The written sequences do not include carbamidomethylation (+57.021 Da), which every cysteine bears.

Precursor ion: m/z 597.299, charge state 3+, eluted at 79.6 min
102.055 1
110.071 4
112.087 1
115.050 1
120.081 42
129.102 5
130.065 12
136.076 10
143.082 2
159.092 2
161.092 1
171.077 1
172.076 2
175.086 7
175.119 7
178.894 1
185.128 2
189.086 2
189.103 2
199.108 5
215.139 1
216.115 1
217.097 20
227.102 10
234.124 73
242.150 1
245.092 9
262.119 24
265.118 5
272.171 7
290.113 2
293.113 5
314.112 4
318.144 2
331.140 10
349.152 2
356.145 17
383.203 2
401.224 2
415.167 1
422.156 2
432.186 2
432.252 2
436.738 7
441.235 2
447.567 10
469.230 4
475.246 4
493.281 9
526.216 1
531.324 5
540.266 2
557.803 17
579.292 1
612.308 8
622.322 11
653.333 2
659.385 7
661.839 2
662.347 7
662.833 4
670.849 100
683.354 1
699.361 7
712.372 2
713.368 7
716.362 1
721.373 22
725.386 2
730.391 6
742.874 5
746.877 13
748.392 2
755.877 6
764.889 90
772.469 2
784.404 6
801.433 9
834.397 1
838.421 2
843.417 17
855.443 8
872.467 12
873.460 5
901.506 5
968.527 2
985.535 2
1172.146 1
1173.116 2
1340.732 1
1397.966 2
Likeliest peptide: NFSTPEEIAAGTSGRPR
Certainty: confident, 99%
Mods: none
Elemental formula: C75H120N24O27
Theoretical neutral mass: 1788.8755 Da
Measured neutral mass: 1788.875 Da
Residues the ladder does not order: G11-R15
Peak labels: 175.12 y1; 272.17 y2; 730.39 y7; 801.43 y8; 401.22 y8^2+; 872.47 y9; 436.74 y9^2+; 493.28 y10^2+; 557.80 y11^2+; 622.32 y12^2+; 670.85 y13^2+; 721.37 y14^2+; 764.89 y15^2+; 838.42 y16^2+; 262.12 b2; 349.15 b3; 713.37 y7-17; 784.40 y8-17; 855.44 y9-17; 968.53 y10-17; 661.84 y13-18^2+; 755.88 y15-18^2+; 245.09 b2-17; 331.14 b3-18; 432.19 b4-18; 234.12 a2; 143.08 int. AA; 161.09 int. ST-28; 171.08 int. ST-18; 185.13 int. IA; 189.09 int. ST; 199.11 int. TP; 227.10 int. PE; 356.15 int. PEE; 469.23 int. PEEI; 540.27 int. PEEIA; 102.06 imm. E; 112.09 imm. R-17; 120.08 imm. F
Likely interfering peptide: YEELQVTVGR/2 at m/z 597.31, with 293.11 b2; 422.16 b3; 531.32 y5; 659.39 y6; 772.47 y7; 901.51 y8

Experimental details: The digestion used trypsin. Run on Q Exactive.